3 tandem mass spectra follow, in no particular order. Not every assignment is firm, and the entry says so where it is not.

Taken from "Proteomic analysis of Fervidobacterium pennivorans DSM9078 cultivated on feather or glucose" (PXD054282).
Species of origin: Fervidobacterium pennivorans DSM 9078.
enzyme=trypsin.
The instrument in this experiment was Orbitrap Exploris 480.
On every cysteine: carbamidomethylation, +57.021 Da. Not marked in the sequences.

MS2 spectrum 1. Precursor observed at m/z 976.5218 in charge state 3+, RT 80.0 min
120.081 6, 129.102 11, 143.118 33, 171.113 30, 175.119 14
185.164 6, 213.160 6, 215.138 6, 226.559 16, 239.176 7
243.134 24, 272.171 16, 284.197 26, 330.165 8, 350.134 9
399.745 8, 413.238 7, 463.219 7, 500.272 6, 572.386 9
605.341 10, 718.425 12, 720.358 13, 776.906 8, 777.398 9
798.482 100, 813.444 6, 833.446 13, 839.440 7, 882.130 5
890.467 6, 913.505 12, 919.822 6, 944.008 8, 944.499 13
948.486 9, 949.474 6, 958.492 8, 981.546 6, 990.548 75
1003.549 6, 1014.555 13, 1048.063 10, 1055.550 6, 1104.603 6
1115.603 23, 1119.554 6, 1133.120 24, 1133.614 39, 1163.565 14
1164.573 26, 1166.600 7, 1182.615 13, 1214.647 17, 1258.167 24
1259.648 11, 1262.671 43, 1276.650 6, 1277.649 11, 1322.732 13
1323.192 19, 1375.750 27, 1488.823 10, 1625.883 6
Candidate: GILESYGLDPKEHLIFTTDPEKGVLR
Match probability: 0.50
Other candidates: GLLESYGLDPKEHLIFTTDPEKGVLR, 0.50
I/L variants: identical fragment masses.
Interpreted peaks (best match): 120.081 [imm F] | 143.118 [a2] | 171.113 [b2] | 175.119 [y1] | 185.164 [internal VL-CO] | 213.160 [internal VL] | 215.138 [internal LE-CO] | 243.134 [internal LE] | 284.197 [b3] | 330.165 [internal LES] | 399.745 [y7++] | 413.238 [b4] | 500.272 [b5] | 572.386 [y5] | 605.341 [internal PKEHL] | 718.425 [internal PKEHLI] | 720.358 [b7] | 776.906 [b14++] | 798.482 [y7] | 813.444 [y14++] | 833.446 [b8] | 882.130 [y23+++] | 913.505 [y8] | 919.822 [y24+++] | 981.546 [y17-H2O++] | 990.548 [y17++] | 1014.555 [y9] | 1048.063 [y18++] | 1104.603 [y19++] | 1115.603 [y10] | 1133.120 [y20++] | 1133.614 [y20++ M+1] | 1214.647 [y21++] | 1258.167 [y22++] | 1262.671 [y11] | 1375.750 [y12] | 1625.883 [y14]

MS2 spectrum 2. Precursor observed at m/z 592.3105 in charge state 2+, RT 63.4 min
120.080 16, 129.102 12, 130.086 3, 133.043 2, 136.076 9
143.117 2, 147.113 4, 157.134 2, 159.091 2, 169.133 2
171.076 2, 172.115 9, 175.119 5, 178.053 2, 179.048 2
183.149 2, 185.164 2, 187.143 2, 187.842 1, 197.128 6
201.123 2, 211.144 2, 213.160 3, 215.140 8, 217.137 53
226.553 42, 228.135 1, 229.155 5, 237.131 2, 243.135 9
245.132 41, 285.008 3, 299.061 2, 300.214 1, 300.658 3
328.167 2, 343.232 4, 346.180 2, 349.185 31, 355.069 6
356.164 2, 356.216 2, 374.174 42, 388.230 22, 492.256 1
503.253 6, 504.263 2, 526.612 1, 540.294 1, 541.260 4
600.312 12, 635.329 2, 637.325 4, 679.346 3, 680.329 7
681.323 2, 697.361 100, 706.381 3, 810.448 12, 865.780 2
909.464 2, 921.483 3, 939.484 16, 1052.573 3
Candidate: MLEIPPDVGGR
Match probability: 0.99
Other candidates: none found
Stretches of unproven order: V8-G10
Interpreted peaks: 175.119 [y1] | 183.149 [internal IP-CO] | 211.144 [internal IP] | 215.140 [internal LE-CO] | 217.137 [a2] | 243.135 [internal LE] | 245.132 [b2] | 300.658 [y6++] | 346.180 [a3] | 349.185 [y7++] | 356.164 [b3-H2O] | 356.216 [internal LEI] | 374.174 [b3] | 388.230 [y4] | 503.253 [y5] | 600.312 [y6] | 679.346 [y7-H2O] | 680.329 [y7-NH3] | 697.361 [y7] | 810.448 [y8] | 921.483 [y9-H2O] | 939.484 [y9] | 1052.573 [y10]

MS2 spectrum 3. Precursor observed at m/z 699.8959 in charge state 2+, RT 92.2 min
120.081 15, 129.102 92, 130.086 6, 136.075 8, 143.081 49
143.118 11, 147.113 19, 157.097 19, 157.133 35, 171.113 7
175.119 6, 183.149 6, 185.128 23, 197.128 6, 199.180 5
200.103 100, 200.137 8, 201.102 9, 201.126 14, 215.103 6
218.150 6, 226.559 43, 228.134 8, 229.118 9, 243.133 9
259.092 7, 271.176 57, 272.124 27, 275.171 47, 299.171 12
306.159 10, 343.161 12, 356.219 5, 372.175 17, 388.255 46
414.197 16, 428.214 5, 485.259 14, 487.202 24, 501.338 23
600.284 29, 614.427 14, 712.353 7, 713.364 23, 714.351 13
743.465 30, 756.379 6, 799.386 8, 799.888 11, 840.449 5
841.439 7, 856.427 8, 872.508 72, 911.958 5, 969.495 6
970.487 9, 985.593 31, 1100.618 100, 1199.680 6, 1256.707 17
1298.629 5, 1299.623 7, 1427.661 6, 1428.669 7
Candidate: AAGVDIEELIIGAK
Match probability: 0.99
Other candidates: none found
Stretches of unproven order: none
Interpreted peaks: 129.102 [y1-H2O] | 130.086 [y1-NH3] | 143.081 [b2] | 143.118 [internal IG-CO] | 147.113 [y1] | 157.097 [internal GV] | 171.113 [internal IG] | 200.103 [b3] | 201.126 [y2-NH3] | 215.103 [internal VD] | 218.150 [y2] | 228.134 [internal AGV] | 229.118 [internal DI] | 243.133 [internal IE] | 259.092 [internal EE] | 271.176 [a4] | 272.124 [internal GVD] | 275.171 [y3] | 299.171 [b4] | 343.161 [internal AGVD] | 356.219 [internal ELI] | 372.175 [internal IEE] | 388.255 [y4] | 414.197 [b5] | 485.259 [internal IEEL] | 487.202 [internal DIEE] | 501.338 [y5] | 614.427 [y6] | 743.465 [y7] | 872.508 [y8] | 985.593 [y9] | 1100.618 [y10] | 1199.680 [y11] | 1256.707 [y12]